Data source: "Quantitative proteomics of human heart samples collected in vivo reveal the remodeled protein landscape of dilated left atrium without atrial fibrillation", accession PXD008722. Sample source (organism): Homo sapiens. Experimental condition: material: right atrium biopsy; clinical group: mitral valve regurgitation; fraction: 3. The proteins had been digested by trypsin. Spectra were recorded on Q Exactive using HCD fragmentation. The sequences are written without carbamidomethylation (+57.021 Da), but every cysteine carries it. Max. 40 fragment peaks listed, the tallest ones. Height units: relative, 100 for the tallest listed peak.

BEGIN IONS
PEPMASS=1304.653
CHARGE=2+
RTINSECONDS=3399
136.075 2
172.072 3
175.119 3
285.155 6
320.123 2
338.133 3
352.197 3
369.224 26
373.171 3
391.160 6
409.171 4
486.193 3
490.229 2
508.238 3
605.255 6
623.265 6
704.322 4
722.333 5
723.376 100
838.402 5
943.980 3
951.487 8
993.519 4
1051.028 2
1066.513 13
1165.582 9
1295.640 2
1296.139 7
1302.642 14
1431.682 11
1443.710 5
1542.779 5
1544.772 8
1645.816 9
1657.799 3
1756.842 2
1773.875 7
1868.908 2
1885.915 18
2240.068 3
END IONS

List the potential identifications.
SYSAVDVLQTLEHVDLDPQEPPR, probability 99%

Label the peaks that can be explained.
723.38 [y6]; 369.22 [y3]; 1885.92 [b17]; 1302.64 [y11]; 1066.51 [y9]; 1431.68 [y12]; 1165.58 [y10]; 1645.82 [y14]; 1544.77 [y13]; 951.49 [y8]; 1296.14 [p-NH3++]; 1773.88 [y15]; 623.27 [b6]; 391.16 [b4-H2O]; 605.26 [b6-H2O]; 838.40 [y7]; 1542.78 [b14]; 722.33 [b7]; 1443.71 [b13]; 704.32 [b7-H2O]; 993.52 [y17++]; 409.17 [b4]; 352.20 [y3-NH3]; 1657.80 [b15]; 943.98 [y16++]; 175.12 [y1]; 2240.07 [b20]; 508.24 [b5]; 373.17 [int SAVD]; 338.13 [b3]; 136.08 [Imm-Y]; 320.12 [b3-H2O]; 490.23 [b5-H2O]; 1756.84 [y15-NH3]; 1295.64 [p-H2O++]; 1051.03 [y18++]

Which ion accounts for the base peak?
m/z 723.376, ion y6, the last 6 residues (PQEPPR), charge 1+.